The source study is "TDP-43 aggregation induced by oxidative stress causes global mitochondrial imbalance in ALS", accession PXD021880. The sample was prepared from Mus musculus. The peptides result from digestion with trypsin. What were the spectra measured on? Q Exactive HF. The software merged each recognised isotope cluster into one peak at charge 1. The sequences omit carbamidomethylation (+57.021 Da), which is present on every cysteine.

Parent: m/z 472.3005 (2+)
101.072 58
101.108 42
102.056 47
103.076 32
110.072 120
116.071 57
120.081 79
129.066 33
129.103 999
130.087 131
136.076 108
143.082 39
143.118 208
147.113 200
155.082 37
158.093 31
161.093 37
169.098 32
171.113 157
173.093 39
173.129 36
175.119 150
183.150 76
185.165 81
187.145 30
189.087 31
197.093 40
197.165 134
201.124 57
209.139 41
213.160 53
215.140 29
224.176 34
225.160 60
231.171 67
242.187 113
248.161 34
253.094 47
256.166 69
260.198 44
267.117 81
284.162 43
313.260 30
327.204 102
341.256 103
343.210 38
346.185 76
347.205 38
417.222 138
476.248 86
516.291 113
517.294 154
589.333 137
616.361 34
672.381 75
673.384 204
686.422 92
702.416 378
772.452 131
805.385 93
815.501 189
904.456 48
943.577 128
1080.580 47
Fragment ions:
| m/z | ion |
|---|---|
| 175.119 | y1 |
| 347.205 | y3 |
| 476.248 | y4 |
| 589.333 | y5 |
| 702.416 | y6 |
| 815.501 | y7 |
| 242.187 | b2 |
| 158.093 | y1-NH3 |
| 224.176 | b2-H2O |
| 225.160 | b2-NH3 |
| 101.108 | a1 |
| 102.056 | immonium E |
Top hit: KLLLEATR
Posterior probability: 99%
Could also be: n/a
PTMs: none | Molecular formula: C42H78N12O12 | Calculated mass: 942.5862 Da | Precursor mass error: +0.2 ppm | Cleavages seen: 6 of 7 | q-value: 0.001 | Organism: Mus musculus | Precursor neutral mass: 942.586 Da | Residues whose order the peaks leave open: A6-T7